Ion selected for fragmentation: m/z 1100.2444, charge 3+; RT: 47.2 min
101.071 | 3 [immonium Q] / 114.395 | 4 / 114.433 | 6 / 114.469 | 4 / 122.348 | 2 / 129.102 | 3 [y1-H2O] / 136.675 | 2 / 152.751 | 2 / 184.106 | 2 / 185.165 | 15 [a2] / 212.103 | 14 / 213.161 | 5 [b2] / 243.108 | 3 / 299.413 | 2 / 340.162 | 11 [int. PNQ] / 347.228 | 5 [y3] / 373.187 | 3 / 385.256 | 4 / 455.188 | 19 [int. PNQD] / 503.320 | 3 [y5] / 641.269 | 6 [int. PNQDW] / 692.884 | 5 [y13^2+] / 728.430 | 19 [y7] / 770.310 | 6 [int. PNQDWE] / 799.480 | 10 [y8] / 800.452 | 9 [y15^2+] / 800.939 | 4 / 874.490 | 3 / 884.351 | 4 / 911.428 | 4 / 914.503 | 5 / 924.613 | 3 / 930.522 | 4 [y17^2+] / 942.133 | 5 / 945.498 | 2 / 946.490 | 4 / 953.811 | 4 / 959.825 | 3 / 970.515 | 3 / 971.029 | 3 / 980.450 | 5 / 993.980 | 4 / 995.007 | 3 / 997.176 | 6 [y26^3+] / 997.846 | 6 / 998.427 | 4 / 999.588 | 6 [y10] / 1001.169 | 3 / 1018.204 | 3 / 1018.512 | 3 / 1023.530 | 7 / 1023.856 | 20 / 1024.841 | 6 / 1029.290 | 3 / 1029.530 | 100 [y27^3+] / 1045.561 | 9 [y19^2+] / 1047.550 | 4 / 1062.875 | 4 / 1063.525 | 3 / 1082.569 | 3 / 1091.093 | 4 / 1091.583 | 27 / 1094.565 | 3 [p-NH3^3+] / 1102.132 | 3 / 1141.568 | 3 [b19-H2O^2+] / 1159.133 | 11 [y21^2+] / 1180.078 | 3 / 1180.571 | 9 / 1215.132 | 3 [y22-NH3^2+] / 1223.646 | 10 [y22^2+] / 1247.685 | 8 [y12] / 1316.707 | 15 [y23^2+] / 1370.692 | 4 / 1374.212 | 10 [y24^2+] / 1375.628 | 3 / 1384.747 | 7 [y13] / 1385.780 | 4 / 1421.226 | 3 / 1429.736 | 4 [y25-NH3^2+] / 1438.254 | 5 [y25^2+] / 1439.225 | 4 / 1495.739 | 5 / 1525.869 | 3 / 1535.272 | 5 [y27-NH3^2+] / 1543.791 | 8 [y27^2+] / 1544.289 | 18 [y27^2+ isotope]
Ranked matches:
* LVPNQDWENITELFSKHFTSIAPQGVTVK	very strong
Matched intensity: 58%
Cleavages seen: 17 of 28
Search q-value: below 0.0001
Source protein: Beta-Ala-His dipeptidase (Celly_1612, F0RA92)
Species: Cellulophaga lytica
Observed mass: 3297.711 Da

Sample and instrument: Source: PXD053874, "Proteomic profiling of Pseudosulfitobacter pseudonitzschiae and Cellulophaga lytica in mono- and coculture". The study covers Cellulophaga lytica and Pseudosulfitobacter pseudonitzschiae. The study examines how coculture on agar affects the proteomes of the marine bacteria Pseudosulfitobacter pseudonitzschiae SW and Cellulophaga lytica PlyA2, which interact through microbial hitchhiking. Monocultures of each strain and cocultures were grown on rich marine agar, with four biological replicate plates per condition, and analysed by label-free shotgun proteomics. Recorded for this sample: material: cells from agar colonies; medium: RMAR agar (1.2% agar). Peptides were produced with trypsin as the protease. Which instrument and fragmentation? Orbitrap Exploris 480 and HCD.